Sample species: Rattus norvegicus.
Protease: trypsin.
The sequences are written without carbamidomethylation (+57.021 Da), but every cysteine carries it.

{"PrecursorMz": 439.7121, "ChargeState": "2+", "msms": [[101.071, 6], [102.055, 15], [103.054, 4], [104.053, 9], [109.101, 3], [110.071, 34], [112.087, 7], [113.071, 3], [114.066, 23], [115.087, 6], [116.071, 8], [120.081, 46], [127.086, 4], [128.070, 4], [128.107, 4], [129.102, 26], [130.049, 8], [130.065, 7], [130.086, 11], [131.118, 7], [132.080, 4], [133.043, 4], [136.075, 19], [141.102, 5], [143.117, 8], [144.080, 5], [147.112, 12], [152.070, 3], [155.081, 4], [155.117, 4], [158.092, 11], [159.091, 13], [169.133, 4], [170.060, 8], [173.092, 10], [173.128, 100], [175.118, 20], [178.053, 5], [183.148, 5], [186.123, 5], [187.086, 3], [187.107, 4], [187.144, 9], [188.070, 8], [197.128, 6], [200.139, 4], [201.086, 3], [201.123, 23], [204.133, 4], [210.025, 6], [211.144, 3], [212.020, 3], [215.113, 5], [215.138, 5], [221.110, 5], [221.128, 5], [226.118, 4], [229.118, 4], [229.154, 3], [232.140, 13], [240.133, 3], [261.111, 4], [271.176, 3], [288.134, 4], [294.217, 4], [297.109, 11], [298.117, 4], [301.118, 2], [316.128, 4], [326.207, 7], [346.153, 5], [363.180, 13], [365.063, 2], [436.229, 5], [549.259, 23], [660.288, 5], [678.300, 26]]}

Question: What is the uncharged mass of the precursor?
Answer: 877.410 Da, where the mass equals 2 times (m/z − 1.00728).

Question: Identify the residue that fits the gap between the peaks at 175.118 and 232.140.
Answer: Observed 57.022, residue mass 57.021, matched to glycine (G).

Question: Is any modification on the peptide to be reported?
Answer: Modifications to report: none.

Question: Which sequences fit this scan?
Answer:
1) SLEWMGR (confidence 98%)

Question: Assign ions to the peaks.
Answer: 173.13 = a_2; 678.30 = y_5; 201.12 = b_2; 549.26 = y_4; 175.12 = y_1; 102.06 = Imm-E; 159.09 = Imm-W; 232.14 = y_2; 363.18 = y_3; 158.09 = y_1-NH3; 104.05 = Imm-M; 112.09 = Imm-R-NH3; 346.15 = y_3-NH3; 660.29 = y_5-H2O; 215.11 = y_2-NH3